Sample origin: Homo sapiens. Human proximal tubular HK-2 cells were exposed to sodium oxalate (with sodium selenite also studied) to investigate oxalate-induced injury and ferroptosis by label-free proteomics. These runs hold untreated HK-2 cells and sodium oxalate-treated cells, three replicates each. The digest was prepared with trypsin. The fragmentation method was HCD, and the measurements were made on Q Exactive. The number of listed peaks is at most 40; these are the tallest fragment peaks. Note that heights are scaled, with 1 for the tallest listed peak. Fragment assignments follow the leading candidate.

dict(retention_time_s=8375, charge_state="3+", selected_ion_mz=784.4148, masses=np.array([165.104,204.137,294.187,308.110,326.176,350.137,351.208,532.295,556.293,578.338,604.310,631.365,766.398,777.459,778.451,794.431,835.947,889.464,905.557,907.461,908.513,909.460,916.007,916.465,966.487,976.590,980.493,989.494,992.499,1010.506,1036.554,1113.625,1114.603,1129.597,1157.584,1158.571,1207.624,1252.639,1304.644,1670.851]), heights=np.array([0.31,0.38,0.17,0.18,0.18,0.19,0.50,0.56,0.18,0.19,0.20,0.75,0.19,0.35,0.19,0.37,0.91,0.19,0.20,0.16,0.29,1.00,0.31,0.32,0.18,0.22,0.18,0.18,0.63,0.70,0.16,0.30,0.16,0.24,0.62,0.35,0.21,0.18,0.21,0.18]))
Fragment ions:
| m/z | ion |
|---|---|
| 294.187 | y2 +FK |
| 204.137 | y3++ +I |
| 777.459 | y7 |
| 908.513 | y8 +M |
| 1036.554 | y10 +GA |
| 1252.639 | y12 +DT |
| 350.137 | b3 +YAD |
| 889.464 | b8 |
Interpretation: YADLLQANPLDTGAMGDVVIFK (0.90)
PTMs: none
Formula: C106H167N25O33S
Mass error: +14.7 ppm
Source protein: Protein TASOR (TASOR, Q9UK61)
Protein positions: 221-242
Precursor neutral mass: 2350.223 Da
Residues the ladder does not order: Y1-D3, L4-N8, P9-L10, D11-T12, G13-A14, G16-V19, F21-K22